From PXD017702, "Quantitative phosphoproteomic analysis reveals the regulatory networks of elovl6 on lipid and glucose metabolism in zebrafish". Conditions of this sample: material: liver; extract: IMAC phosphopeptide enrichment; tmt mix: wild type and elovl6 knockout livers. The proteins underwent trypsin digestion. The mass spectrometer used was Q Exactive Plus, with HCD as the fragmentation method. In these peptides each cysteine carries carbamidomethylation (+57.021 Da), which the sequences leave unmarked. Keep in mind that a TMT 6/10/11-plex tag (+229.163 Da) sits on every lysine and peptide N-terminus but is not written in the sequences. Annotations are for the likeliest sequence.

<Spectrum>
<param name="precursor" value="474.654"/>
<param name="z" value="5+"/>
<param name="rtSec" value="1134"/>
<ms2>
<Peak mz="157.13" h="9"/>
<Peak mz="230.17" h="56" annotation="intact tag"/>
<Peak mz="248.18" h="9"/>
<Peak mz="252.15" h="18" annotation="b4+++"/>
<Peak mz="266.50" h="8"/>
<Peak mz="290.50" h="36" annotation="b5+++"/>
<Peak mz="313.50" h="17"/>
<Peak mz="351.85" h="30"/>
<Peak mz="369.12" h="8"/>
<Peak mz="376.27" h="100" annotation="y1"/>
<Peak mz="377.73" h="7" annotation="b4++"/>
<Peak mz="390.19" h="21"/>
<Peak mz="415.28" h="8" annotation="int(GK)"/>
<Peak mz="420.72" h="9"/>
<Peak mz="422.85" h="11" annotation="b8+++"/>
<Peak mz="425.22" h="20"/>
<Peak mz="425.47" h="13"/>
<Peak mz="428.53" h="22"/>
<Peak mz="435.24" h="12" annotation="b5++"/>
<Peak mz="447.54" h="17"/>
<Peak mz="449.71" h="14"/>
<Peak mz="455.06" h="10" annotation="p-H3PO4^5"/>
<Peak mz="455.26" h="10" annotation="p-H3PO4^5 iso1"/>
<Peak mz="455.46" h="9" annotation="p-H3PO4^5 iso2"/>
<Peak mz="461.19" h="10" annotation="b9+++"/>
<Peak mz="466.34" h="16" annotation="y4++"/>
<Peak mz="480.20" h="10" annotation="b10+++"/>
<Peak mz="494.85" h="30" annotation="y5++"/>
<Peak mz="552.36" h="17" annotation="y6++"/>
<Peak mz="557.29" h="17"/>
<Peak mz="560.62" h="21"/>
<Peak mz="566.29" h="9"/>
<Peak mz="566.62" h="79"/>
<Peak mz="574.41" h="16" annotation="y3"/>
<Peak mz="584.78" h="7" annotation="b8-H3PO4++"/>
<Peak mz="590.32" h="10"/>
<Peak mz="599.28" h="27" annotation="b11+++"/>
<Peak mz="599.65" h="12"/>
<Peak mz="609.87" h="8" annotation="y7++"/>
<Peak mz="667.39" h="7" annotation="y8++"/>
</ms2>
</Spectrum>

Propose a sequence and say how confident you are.
RPRDDS(ph)DDDGKVVK (almost certain, 99%)